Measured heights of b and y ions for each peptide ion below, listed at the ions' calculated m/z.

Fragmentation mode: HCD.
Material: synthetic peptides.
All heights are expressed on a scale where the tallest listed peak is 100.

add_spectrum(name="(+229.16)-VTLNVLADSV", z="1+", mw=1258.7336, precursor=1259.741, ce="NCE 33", mz=[657.413, 756.482, 869.566, 1055.630, 430.286, 543.370, 329.239, 940.603, 1142.662, 504.266], I=[100, 89, 63, 45, 33, 33, 31, 28, 10, 1], label=["b4", "b5", "b6", "b8", "b2", "b3", "b1", "b7", "b9", "y5"])

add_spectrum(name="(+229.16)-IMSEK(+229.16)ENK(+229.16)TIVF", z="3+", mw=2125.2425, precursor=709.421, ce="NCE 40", mz=[343.254, 474.295, 690.369, 561.327, 588.839, 783.469, 892.505, 645.860, 166.086, 524.317, 265.155, 950.587, 826.985, 718.948, 824.489, 836.544, 1079.630, 1290.713, 875.013, 1176.670], I=[100, 38, 27, 19, 19, 19, 18, 16, 11, 10, 9, 9, 7, 6, 6, 6, 5, 5, 4, 3], label=["b1", "b2", "b4", "b3", "b6^2", "y9^2", "y11^2", "b7^2", "y1", "b5^2", "y2", "y6", "y10^2", "y8^2", "b8^2", "y5", "y7", "b7", "b9^2", "b6"])

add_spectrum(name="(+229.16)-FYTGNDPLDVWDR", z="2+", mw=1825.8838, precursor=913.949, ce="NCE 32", mz=[900.457, 927.441, 575.294, 175.119, 1252.605, 377.239, 540.302, 1450.660, 641.350, 1186.549, 1287.596, 1652.779, 476.225, 812.414, 1351.673, 698.371, 690.321, 1137.578, 290.146, 1015.484, 1129.527, 1537.752], I=[100, 86, 46, 33, 22, 20, 14, 9, 8, 7, 7, 7, 5, 5, 5, 4, 3, 3, 2, 2, 1, 1], label=["y7", "b6", "y4", "y1", "b9", "b1", "b2", "y12", "b3", "y10", "y11", "b12", "y3", "b5", "b10", "b4", "y5", "b8", "y2", "y8", "y9", "b11"])

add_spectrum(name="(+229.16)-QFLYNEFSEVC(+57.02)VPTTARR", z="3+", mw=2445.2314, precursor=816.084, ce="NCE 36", mz=[618.381, 1024.530, 781.445, 701.405, 175.119, 120.081, 895.488, 505.297, 351.206, 358.229, 1171.599, 530.290, 1387.673, 960.504, 1258.631, 711.862, 1045.012, 1136.567, 800.474, 480.756, 914.936, 971.478, 1059.573, 400.741, 638.327, 833.404, 1275.647, 594.811, 1486.742, 503.305, 604.353, 252.156, 331.220, 402.257, 1188.615, 1422.716, 201.632], I=[100, 99, 78, 69, 64, 62, 56, 48, 41, 39, 34, 31, 27, 25, 25, 22, 22, 18, 14, 12, 12, 12, 12, 10, 9, 7, 7, 6, 6, 5, 5, 4, 4, 4, 4, 3, 1], label=["b3", "b6", "b4", "y6", "y1", "immonium F", "b5", "b2", "y6^2", "b1", "b7", "y9^2", "b9", "y8", "b8", "y12^2", "y17^2", "b17^2", "y7", "y8^2", "y15^2", "y16^2", "y9", "y7^2", "y11^2", "y14^2", "y11", "y10^2", "b10", "y4", "y5", "y4^2", "y2", "y3", "y10", "y12", "y3^2"])

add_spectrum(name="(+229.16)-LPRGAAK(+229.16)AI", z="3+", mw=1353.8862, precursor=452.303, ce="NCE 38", mz=[343.254, 506.827, 298.708, 560.397, 759.493, 631.434, 795.504, 203.139, 132.102, 702.471, 327.218, 576.885, 398.256, 362.737], I=[100, 67, 45, 36, 32, 31, 17, 16, 15, 9, 5, 5, 4, 2], label=["b1", "y8^2", "b3^2", "y3", "y6", "y4", "b6", "y2", "y1", "y5", "b4^2", "b7^2", "b6^2", "b5^2"])

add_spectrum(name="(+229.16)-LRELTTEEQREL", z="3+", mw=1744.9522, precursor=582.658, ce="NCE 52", mz=[343.254, 250.181, 536.814, 545.304, 132.102, 314.703, 674.347, 472.292, 417.246, 421.768, 1005.485, 371.245, 803.389, 904.437, 601.335, 1072.620, 499.355, 628.398, 261.145], I=[100, 86, 46, 46, 44, 42, 24, 22, 19, 17, 17, 15, 15, 12, 10, 10, 8, 8, 3], label=["b1", "b2^2", "b7^2", "y4", "y1", "b3^2", "y5", "b6^2", "y3", "b5^2", "y8", "b4^2", "y6", "y7", "b8^2", "b7", "b2", "b3", "y2"])

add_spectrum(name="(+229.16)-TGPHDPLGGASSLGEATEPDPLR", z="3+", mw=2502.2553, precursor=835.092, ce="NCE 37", mz=[385.256, 369.193, 737.378, 531.282, 417.719, 597.336, 175.119, 1084.527, 622.351, 388.239, 311.679, 566.801, 898.463, 474.261, 502.772, 827.426, 485.292, 1197.611, 1027.505, 1284.643, 331.218, 610.317, 1371.675, 1556.755, 726.378, 947.515, 653.833, 738.886, 1061.558, 1132.595, 834.431, 1004.536, 1442.712, 1499.734, 288.203, 299.171, 710.375], I=[100, 95, 65, 27, 26, 24, 22, 22, 19, 16, 15, 14, 13, 12, 10, 10, 7, 7, 6, 6, 5, 5, 5, 5, 4, 4, 3, 3, 3, 3, 2, 2, 2, 2, 1, 1, 1], label=["y3", "b5^2", "b5", "b9^2", "b6^2", "y5", "y1", "y10", "b4", "b2", "b4^2", "b10^2", "y8", "b7^2", "b8^2", "y7", "b3", "y11", "y9", "y12", "b1", "b11^2", "y13", "y16", "y6", "b7", "b12^2", "b14^2", "b9", "b10", "b6", "b8", "y14", "y15", "y2", "y5^2", "b13^2"])

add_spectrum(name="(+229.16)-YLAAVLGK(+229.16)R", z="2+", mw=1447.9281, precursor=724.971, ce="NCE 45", mz=[393.234, 648.392, 577.355, 506.318, 175.119, 747.460, 1056.709, 943.625, 860.544, 872.588, 589.398, 702.482, 801.551, 917.566, 532.377, 637.915], I=[100, 70, 59, 52, 50, 35, 24, 23, 13, 12, 11, 11, 9, 5, 4, 3], label=["b1", "b4", "b3", "b2", "y1", "b5", "y8", "y7", "b6", "y6", "y3", "y4", "y5", "b7", "y2", "b8^2"])

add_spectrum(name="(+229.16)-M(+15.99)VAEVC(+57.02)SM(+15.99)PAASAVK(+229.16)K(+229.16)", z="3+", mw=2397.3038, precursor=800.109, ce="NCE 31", mz=[615.403, 1229.798, 990.671, 676.354, 775.422, 376.276, 1061.708, 733.534, 377.206, 832.602, 495.839, 903.639, 1169.520, 452.323, 476.274, 531.358, 547.311, 935.453, 1022.485, 367.270, 416.805, 688.920, 812.452, 1011.560, 1132.745, 732.436, 861.986, 962.026, 926.507], I=[100, 54, 46, 37, 37, 31, 31, 29, 26, 26, 23, 23, 20, 17, 17, 14, 14, 14, 11, 9, 9, 9, 9, 9, 9, 6, 6, 6, 3], label=["y8^2", "y8", "y5", "b4", "b5", "y1", "y6", "y2", "b1", "y3", "y5^2", "y4", "b8", "y4^2", "b2", "y6^2", "b3", "b6", "b7", "y2^2", "y3^2", "y9^2", "y11^2", "y15^2", "y7", "y10^2", "y12^2", "y14^2", "y13^2"])

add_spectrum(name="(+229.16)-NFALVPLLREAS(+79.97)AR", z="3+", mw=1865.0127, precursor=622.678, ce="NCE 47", mz=[562.319, 675.403, 491.282, 175.119, 344.213, 774.471, 246.156, 627.400, 691.922], I=[100, 59, 57, 47, 36, 18, 17, 2, 1], label=["b3", "b4", "b2", "y1", "b1", "b5", "y2", "b9^2", "b10^2"])

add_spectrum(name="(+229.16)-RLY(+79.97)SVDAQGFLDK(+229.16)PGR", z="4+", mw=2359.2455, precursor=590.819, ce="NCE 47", mz=[522.260, 343.729, 329.193, 175.119, 193.639, 371.696, 415.212, 1043.512, 557.778, 386.271, 559.830, 464.746, 250.181, 686.451, 621.808, 829.417, 232.140, 457.785, 499.355, 478.263, 650.318, 659.377, 511.286, 742.385, 914.562, 928.485, 1114.550, 1118.652, 623.859, 716.891, 1061.630, 1242.608, 1299.630], I=[100, 69, 40, 32, 21, 20, 17, 17, 16, 13, 12, 10, 8, 8, 6, 6, 5, 5, 5, 4, 4, 4, 3, 3, 3, 3, 3, 2, 1, 1, 1, 1, 1], label=["b6^2", "y4^2", "y3", "y1", "b1^2", "b3^2", "b4^2", "b6", "b7^2", "b1", "y8^2", "b5^2", "b2^2", "y4", "b8^2", "b4", "y2", "y6^2", "b2", "y11^3", "b9^2", "y10^2", "y12^3", "b3", "y6", "b5", "b7", "y8", "y9^2", "y11^2", "y7", "b8", "b9"])